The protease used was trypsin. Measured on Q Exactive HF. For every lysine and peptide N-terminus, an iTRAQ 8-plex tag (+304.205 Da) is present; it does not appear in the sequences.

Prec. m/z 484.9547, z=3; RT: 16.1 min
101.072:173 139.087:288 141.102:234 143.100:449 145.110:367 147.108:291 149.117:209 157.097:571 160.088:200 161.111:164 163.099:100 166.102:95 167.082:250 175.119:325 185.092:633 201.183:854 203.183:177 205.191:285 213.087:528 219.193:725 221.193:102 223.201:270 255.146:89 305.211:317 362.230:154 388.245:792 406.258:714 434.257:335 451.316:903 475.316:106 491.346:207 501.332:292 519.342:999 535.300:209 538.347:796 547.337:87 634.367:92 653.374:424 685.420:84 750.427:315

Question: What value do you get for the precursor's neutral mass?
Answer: It is 1451.842 Da, since (m/z − 1.00728) × 3 gives that value.

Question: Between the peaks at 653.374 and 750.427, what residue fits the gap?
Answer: Difference 97.053, in line with proline (P) (residue mass 97.053).

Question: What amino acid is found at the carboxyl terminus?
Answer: Lysine, i.e. K.

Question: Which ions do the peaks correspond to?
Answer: [(451.32, "y1"), (538.35, "y2"), (653.37, "y3"), (750.43, "y4"), (406.26, "b1"), (519.34, "b2"), (501.33, "b2-H2O"), (685.42, "b4-H2O"), (491.35, "a2"), (305.21, "intact tag")]

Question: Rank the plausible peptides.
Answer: TLPSPDSK
Certainty: near certain